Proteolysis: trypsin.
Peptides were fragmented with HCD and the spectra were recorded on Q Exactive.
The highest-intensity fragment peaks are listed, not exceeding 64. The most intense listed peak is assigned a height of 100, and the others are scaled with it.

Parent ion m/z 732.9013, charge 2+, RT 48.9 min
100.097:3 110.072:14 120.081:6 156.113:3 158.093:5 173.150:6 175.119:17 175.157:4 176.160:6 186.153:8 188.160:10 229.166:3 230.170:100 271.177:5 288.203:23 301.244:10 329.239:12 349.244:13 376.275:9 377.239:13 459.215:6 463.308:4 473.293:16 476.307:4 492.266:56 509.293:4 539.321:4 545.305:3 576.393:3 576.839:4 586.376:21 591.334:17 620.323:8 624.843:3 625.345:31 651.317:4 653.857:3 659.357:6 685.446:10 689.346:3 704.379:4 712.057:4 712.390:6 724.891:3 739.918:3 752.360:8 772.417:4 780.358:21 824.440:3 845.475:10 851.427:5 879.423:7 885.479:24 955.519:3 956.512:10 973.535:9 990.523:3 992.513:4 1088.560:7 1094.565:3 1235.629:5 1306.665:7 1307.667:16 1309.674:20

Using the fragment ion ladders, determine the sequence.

The precursor at m/z 732.9013, charge 2+, has a neutral mass of 1463.788 Da.

From a start of water plus a proton (19.018), the y ions read from the C-terminal end:
y1 376.275: +357.257 = K(+229.16)
y2 473.293: +97.018 = D(-18.01)
y3 586.376: +113.083 = L/I
y4 685.446: +99.070 = V
y5 845.475: +160.029 = C(+57.02)
y6 973.535: +128.060 = Q
y7 1088.560: +115.025 = D
Between the last y ion and the whole peptide (MH+): 376.24 = F with the terminal +229.16

Take a proton (1.007) as the start and read the b series from the N-terminus:
b1 377.239: +376.232 = F with the terminal +229.16
b2 492.266: +115.027 = D
b3 620.323: +128.057 = Q
b4 780.358: +160.035 = C(+57.02)
b5 879.423: +99.065 = V
b6 992.513: +113.090 = L/I
Last b ion to MH+ minus water: 454.27 = an unresolved gap

The peptide (tmt)-FDQC(cam)VLD(-h2o)K(tmt) is the match, with a theoretical mass of 1463.785 Da. Caveat: nothing in these steps tells L from I.

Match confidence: 0.90
Explained peaks: 230.17 intact tag | 492.27 b2 | 780.36 b4 | 586.38 y3 | 473.29 y2 | 349.24 a1 | 377.24 b1 | 845.48 y5 | 685.45 y4 | 956.51 y6-17 | 973.54 y6 | 376.28 y1 | 752.36 a4 | 620.32 b3 | 1088.56 y7 | 879.42 b5 | 120.08 imm(F) | 851.43 a5 | 992.51 b6 | 955.52 y6-18